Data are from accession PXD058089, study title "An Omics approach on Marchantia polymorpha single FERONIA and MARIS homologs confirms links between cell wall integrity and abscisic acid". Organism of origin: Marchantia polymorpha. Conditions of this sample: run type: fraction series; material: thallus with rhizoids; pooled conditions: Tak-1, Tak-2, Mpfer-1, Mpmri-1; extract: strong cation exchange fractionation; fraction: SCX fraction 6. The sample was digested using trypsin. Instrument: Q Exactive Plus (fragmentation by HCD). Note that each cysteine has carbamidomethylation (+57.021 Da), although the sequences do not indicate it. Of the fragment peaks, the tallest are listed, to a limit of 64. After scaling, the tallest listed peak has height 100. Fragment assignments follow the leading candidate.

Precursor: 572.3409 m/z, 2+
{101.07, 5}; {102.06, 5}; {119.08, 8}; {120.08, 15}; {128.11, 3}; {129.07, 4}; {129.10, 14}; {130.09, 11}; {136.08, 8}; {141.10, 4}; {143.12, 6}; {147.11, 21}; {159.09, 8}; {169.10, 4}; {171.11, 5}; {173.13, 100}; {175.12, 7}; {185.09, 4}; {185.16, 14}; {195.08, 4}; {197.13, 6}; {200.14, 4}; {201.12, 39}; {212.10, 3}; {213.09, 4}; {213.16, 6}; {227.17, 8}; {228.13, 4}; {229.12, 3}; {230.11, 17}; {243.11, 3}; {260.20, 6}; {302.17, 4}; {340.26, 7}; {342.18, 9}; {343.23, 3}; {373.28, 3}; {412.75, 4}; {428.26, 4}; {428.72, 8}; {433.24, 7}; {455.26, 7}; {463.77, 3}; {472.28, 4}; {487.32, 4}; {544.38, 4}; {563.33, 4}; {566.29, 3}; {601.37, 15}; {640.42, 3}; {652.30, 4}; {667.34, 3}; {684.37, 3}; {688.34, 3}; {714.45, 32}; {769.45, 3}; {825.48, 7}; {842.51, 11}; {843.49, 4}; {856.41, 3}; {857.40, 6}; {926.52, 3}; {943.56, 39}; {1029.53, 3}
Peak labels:
mz,ion
147.11,y1 +K
260.20,y2 +I
373.28,y3 +L
487.32,y4 +N
601.37,y5 +N
714.45,y6 +L
842.51,y7 +Q
943.56,y8 +T
472.28,y8++
201.12,b2 +SI
302.17,b3 +T
129.10,y1-H2O
130.09,y1-NH3
825.48,y7-NH3
926.52,y8-NH3
463.77,y8-NH3++
173.13,a2
563.33,parent-H2O++
200.14,int LN-CO
212.10,int TQ-H2O
227.17,int LI
228.13,int LN
230.11,int TQ
342.18,int LNN
455.26,int LNNL
101.07,imm(Q)
Hits:
#1 SITQLNNLIK [99%]
Elemental formula: C50H90N14O16 | Intensity explained: 66% | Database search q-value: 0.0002 | Taxon: Marchantia polymorpha | Precursor neutral mass: 1142.667 Da | Stretches of unproven order: S1-I2